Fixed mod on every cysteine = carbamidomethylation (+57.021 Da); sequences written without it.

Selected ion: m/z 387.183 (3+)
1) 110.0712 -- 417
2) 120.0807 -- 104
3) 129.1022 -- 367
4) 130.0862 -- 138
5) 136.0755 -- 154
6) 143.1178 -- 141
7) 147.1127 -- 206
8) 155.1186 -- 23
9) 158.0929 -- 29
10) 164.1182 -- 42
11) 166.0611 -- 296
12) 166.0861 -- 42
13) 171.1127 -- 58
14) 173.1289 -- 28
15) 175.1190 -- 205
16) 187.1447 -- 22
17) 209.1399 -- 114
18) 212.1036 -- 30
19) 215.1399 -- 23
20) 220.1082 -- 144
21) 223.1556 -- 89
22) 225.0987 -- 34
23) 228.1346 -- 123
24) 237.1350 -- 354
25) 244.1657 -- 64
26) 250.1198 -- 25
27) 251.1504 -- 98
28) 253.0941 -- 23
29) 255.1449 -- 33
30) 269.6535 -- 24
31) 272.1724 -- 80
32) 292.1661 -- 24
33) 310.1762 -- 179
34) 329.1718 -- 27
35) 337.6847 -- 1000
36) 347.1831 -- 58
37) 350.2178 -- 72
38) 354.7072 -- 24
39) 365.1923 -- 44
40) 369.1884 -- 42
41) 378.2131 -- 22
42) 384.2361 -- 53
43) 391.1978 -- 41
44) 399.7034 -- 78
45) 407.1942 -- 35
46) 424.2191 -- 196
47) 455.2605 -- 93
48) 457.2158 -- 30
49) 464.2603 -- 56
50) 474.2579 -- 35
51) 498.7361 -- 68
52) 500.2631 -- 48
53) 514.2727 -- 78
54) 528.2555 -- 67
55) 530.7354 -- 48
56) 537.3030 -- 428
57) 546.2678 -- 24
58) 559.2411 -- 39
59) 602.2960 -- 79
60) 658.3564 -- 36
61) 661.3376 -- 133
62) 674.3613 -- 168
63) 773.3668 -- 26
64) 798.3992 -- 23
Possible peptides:
* VM(ox)DHFQNPR [secure, 99%]
Mods: oxidation on M2
Chemical formula: C49H74N16O15S
Theoretical neutral mass: 1158.5240 Da
Explained intensity: 20%
Fragment assignments: y1 175.1190; y2 272.1724; y4 514.2727; y5 661.3376; y6 798.3992; y6 2+ 399.7034; y7 2+ 457.2158; y8 2+ 530.7354; y1-NH3 158.0929; y2-NH3 255.1449; y3-NH3 369.1884; y8-CH4SO 2+ 498.7361; immonium H 110.0712; immonium F 120.0807

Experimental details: The proteins underwent trypsin digestion. MS/MS on Orbitrap Exploris 480, fragmentation by HCD.